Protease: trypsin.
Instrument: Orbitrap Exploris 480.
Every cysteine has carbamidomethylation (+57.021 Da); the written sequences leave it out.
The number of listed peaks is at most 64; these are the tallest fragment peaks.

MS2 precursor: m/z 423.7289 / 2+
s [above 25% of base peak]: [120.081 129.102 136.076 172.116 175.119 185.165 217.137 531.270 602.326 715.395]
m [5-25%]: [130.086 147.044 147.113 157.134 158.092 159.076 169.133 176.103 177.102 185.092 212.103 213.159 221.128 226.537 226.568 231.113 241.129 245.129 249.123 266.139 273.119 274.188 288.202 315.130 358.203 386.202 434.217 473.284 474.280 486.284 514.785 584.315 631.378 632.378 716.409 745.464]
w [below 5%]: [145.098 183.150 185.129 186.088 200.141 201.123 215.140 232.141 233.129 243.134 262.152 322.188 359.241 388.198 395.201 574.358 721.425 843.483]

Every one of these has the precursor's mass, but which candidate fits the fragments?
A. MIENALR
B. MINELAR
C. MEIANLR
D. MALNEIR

A, namely MIENALR. Per candidate, the matched b and y ions number 7 for A, 5 for B, 4 for C and 3 for D.

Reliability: 99%
Matched peaks:
175.12 → y1
288.20 → y2
359.24 → y3
473.28 → y4
602.33 → y5
358.20 → y6^2
245.13 → b2
158.09 → y1-17
584.32 → y5-18
217.14 → a2
315.13 → int. ENA